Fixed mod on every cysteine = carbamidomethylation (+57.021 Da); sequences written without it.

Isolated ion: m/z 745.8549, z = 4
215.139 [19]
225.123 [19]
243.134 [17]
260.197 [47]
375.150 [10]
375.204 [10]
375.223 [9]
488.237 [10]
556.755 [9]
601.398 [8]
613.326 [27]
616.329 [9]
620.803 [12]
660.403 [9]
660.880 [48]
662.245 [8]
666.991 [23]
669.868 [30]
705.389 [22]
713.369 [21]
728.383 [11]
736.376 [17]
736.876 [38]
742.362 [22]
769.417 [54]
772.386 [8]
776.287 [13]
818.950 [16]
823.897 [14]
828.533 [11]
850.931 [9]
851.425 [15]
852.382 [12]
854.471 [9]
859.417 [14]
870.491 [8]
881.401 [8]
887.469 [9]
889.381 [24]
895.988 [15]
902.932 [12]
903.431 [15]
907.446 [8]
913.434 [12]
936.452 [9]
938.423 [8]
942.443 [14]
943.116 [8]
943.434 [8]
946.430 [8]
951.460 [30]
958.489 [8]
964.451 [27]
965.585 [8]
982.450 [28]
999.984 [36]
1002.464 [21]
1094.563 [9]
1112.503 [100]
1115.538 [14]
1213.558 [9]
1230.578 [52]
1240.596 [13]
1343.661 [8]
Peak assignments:
* 852.38 = y7
* 1112.50 = y9
* 556.76 = y9++
* 1240.60 = y10
* 620.80 = y10++
* 742.36 = y13++
* 823.90 = y14++
* 859.42 = y15++
* 902.93 = y16++
* 951.46 = y17++
* 999.98 = y18++
* 666.99 = y18+++
* 913.43 = y25+++
* 942.44 = y26+++
* 243.13 = b2
* 881.40 = b8
* 982.45 = b9
* 1115.54 = b21++
* 225.12 = b2-H2O
* 215.14 = a2
* 903.43 = y16++ isotope
Likeliest peptide: (ac)-LSLEGDHSTPPSAYGSVKPYTNFDAER
P(correct): 0.75
Other contenders: anything else (prob. 0.25)

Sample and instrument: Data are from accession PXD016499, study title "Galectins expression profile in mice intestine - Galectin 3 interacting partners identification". The sample analysed here came from Mus musculus. Conditions of this sample: strain: C57BL/6; material: jejunum enterocytes. Peptides were produced with trypsin as the protease. Fragmentation method: HCD.